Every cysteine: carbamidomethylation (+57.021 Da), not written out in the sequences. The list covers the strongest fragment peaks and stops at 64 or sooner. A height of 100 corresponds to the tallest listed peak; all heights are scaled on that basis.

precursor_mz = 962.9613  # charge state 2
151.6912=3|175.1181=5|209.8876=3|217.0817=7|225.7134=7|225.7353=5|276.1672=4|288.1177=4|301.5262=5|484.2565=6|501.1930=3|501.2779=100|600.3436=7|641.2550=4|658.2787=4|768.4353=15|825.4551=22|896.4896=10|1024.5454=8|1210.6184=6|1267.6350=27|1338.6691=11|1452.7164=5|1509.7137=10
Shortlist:
* TDAQGNAGGEQAGPAVPQTR [0.99]
Modified residues: none
Calculated mass: 1923.9035 Da
Mass error: +2.4 ppm
Matched intensity: 87%
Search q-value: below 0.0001
Order taken from the database: T1-D2, Q4-G5, G9-E10, P14-A15, P17-Q18
Ion assignments:
y1 175.1181
y2 276.1672
y4 501.2779
y5 600.3436
y7 768.4353
y8 825.4551
y9 896.4896
y10 1024.5454
y12 1210.6184
y13 1267.6350
y14 1338.6691
y15 1452.7164
b2 217.0817
b3 288.1177
b7 658.2787
y4-NH3 484.2565
b7-NH3 641.2550

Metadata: Taxon: Streptomyces peucetius subsp. caesius. The protein sample was treated with trypsin for digestion. Data were collected with HCD fragmentation on Q Exactive HF.